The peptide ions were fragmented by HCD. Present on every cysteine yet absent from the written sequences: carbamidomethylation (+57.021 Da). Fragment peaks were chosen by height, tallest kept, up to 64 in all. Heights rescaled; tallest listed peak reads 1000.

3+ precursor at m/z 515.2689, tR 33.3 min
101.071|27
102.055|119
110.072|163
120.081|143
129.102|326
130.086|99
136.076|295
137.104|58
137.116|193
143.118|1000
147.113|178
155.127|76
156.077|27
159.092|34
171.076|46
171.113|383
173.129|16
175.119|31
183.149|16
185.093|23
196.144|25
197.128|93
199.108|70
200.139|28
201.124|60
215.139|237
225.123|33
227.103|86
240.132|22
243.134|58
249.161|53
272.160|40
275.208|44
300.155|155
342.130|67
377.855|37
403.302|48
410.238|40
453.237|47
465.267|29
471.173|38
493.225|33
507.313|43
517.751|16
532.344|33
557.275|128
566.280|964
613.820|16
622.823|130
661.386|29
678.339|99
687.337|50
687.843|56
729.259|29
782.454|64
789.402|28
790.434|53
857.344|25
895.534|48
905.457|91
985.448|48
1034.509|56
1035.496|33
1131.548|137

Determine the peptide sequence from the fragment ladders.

The precursor ion (m/z 515.2689, charge 3+) has a neutral mass of 1542.785 Da.

y ladder, read from the C-terminal end, beginning with water plus a proton (19.018):
y1 147.113: +128.095 = K
y2 275.208: +128.095 = K
y3 403.302: +128.094 = K
y4 532.344: +129.042 = E
y5 661.386: +129.042 = E
y6 790.434: +129.048 = E
y7 905.457: +115.023 = D
y8 1034.509: +129.052 = E
y9 1131.548: +97.039 = P
From the last y ion up to MH+: 412.24 = a gap, not read here

For the b series, read from the N-terminus and start from a proton (1.007):
b2 171.113: +170.106 = a gap that fits A + V, or G + L/I (order open)
b3 300.155: +129.042 = E

Joining the ladders at b 300.155 and y 1131.548: 113.10 = L/I

Reading, N- to C-terminus: [170.106 Da]ELPEDEEEKKK (unresolved stretches are given as masses). L is written for L/I.

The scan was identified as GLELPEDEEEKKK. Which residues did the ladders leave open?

GL weighs 170.106, for the gap of 170.106.
Calculated mass 1542.778 Da; observed 1542.785 Da.

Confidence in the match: 99%
What each peak is: 143.118 a2, 566.280 y9++, 171.113 b2, 129.102 y1-H2O, 215.139 internal-LE-CO, 147.113 y1, 300.155 b3, 1131.548 y9, 622.823 y10++, 557.275 y9-H2O++, 102.055 imm(E), 678.339 y11-H2O++, 130.086 y1-NH3, 905.457 y7, 227.103 internal-PE, 199.108 internal-PE-CO, 342.130 internal-PED, 243.134 internal-LE, 1034.509 y8, 687.843 y11++ isotope, 790.434 y6, 687.337 y11++, 403.302 y3, 453.237 y7++, 275.208 y2, 272.160 a3, 471.173 internal-PEDE, 532.344 y4, 225.123 internal-LE-H2O, 729.259 internal-PEDEEE, 661.386 y5, 613.820 y10-H2O++, 517.751 y8++